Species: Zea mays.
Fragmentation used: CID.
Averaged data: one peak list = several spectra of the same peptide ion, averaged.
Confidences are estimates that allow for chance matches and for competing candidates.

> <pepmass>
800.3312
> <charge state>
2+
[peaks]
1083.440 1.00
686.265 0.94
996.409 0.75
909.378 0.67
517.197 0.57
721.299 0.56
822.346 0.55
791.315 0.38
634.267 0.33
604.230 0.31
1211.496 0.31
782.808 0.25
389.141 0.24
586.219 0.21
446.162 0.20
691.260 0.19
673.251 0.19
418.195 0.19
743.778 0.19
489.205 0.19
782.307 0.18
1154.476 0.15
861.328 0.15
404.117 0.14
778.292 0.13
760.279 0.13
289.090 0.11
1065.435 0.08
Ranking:
#1 LDC(cam)GASSSTSTDADGR	very high, 99%
PTMs: carbamidomethylation on C3; Order taken from the database: T11-D12, A13-R16
Explained peaks: {"1083.440": "y11", "686.265": "y14++", "996.409": "y10", "909.378": "y9", "517.197": "b5", "721.299": "y7", "822.346": "y8", "791.315": "prec-H2O++", "634.267": "y6", "604.230": "b6", "1211.496": "y13", "389.141": "b3", "586.219": "b6-H2O", "446.162": "b4", "691.260": "b7", "673.251": "b7-H2O", "418.195": "y4", "743.778": "y15++", "489.205": "a5", "1154.476": "y12", "861.328": "b9-H2O", "404.117": "int(DC(cam)GA)", "778.292": "b8", "760.279": "b8-H2O", "289.090": "int(C(cam)GA)", "1065.435": "y11-H2O"}